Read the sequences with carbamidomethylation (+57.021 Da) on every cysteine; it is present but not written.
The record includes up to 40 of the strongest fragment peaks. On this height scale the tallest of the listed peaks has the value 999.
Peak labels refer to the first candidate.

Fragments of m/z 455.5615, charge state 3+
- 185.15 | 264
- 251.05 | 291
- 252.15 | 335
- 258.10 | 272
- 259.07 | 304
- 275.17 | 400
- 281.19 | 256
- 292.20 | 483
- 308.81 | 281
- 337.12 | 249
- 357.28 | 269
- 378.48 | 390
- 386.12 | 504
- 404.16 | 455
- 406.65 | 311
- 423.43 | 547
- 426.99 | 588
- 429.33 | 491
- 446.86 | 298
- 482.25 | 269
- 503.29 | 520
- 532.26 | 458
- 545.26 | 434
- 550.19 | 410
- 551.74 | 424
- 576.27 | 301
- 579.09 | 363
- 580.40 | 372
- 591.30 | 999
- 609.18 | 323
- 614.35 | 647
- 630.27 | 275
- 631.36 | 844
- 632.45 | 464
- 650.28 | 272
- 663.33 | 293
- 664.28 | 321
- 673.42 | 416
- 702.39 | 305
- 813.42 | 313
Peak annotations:
275.17	y2+ +QK
404.16	y3+ +E
503.29	y4+ +V
631.36	y5+ +Q
702.39	y6+ +A
259.07	b2+ +EE
550.19	b4+ +YQ
663.33	b5+ +L
258.10	y2-NH3+
632.45	y5+ 13C
Putative peptide: EEYQLAQVEQK (confidence 99%)
Modifications: none | Theoretical neutral mass: 1363.6620 Da | Precursor error: +0.5 ppm | Intensity explained: 27% | Protein's organism: Mus musculus | Measured neutral mass: 1363.663 Da

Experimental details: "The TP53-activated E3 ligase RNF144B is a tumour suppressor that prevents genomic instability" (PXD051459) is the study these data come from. Sample from Mus musculus. The sample: material: oncogene-expressing (E1A, HRas G12V) mouse embryonic fibroblasts; genotype: control shRNA (Renilla); medium: DMEM with 10% FBS. The proteins underwent trypsin digestion. MS instrument: Orbitrap Eclipse | fragmentation: HCD. Fragment tolerance: 0.5 m/z.